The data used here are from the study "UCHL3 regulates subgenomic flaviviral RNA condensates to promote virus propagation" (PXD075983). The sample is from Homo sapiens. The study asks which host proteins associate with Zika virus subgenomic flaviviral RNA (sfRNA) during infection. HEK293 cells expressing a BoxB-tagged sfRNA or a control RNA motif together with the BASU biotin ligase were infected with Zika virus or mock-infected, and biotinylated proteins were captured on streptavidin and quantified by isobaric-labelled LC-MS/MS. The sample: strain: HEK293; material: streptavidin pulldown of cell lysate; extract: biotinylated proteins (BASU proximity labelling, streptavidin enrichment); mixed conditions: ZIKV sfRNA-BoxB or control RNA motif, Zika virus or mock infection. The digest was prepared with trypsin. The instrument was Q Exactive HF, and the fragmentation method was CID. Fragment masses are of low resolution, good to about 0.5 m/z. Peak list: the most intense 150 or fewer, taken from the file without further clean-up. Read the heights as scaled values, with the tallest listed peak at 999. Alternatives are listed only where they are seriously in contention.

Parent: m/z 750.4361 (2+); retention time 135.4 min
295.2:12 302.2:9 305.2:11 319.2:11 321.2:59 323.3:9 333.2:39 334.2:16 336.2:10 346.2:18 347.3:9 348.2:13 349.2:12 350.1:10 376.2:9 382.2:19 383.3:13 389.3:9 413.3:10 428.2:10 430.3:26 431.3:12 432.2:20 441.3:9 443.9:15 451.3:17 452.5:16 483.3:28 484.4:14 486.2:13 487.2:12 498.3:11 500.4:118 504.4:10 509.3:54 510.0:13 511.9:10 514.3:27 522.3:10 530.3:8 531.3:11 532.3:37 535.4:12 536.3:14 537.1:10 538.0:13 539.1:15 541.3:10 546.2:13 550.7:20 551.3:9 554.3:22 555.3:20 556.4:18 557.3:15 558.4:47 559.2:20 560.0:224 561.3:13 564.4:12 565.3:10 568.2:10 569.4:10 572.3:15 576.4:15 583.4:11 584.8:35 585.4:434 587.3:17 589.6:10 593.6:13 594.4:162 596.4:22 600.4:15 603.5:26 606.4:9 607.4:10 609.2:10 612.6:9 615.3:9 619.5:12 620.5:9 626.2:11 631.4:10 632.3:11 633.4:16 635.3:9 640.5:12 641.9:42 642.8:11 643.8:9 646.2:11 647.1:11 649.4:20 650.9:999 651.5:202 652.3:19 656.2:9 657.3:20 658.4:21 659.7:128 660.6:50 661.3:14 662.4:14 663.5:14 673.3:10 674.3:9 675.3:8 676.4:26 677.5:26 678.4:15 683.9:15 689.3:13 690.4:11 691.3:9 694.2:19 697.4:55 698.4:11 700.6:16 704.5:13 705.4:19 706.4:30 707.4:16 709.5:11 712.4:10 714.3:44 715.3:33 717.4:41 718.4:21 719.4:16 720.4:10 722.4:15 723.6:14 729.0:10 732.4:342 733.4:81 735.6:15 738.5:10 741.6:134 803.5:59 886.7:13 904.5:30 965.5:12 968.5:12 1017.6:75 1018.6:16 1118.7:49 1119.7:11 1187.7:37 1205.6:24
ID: [TMTpro]-GGLTGLTLTSLY, probability 90%
Elemental formula: C62[13C]7H115N13[15N]2O21
Calculated mass: 1498.8568 Da
Precursor error: +0.6 ppm
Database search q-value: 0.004
Species: Homo sapiens
Termini: one end was not made by the enzyme
Order not shown by the fragments: G1-L3, T4-L6, L11-Y12
Matched peaks:
483.3  y4
514.3  b3-H2O
532.3  b3
596.4  y5
697.4  y6
698.4  y6 M+1
741.6  precursor-H2O++
803.5  b6
904.5  b7
1017.6  b8
1018.6  b8 M+1
1118.7  b9
1119.7  b9 M+1
1187.7  b10-H2O
1205.6  b10